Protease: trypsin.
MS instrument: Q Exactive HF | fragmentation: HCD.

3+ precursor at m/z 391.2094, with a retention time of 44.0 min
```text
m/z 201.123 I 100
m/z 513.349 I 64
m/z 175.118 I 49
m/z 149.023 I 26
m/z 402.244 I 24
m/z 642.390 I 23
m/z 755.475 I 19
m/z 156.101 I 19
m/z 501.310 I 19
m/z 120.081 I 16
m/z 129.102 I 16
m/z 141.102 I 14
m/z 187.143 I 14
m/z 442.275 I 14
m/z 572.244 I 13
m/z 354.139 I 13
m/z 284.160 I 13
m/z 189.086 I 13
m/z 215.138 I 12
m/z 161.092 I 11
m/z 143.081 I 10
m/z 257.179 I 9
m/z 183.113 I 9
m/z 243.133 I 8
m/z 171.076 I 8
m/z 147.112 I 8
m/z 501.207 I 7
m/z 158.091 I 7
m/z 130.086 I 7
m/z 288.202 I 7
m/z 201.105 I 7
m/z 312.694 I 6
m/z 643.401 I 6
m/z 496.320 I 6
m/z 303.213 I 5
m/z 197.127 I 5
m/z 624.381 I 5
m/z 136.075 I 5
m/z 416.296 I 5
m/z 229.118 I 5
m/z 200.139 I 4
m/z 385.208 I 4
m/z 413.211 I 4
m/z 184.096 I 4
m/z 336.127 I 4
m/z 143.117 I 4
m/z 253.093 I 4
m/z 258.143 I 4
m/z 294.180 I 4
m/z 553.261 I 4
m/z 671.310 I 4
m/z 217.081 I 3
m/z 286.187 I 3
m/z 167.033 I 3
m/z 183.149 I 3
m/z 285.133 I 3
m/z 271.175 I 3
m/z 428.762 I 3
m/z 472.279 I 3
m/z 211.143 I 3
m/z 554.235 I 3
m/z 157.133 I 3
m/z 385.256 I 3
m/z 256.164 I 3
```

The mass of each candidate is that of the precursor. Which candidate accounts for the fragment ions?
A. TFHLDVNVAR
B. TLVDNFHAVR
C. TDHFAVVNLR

Option: C; peptide: TDHFAVVNLR. b and y ions with a match: 1 for A, 2 for B and 9 for C.

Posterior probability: 99%
Peak identities: 175.118 [y1], 288.202 [y2], 402.244 [y3], 501.310 [y4], 217.081 [b2], 354.139 [b3], 501.207 [b4], 572.244 [b5], 671.310 [b6], 158.091 [y1-NH3], 271.175 [y2-NH3], 336.127 [b3-H2O], 554.235 [b5-H2O], 189.086 [a2], 385.208 [p-H2O^3], 120.081 [immonium F]
Likely interfering peptide: DISTLEPLKR, 3+, precursor 391.23. Ions: 229.118 [b2], 303.213 [y2], 416.296 [y3], 513.349 [y4], 642.390 [y5], 755.475 [y6]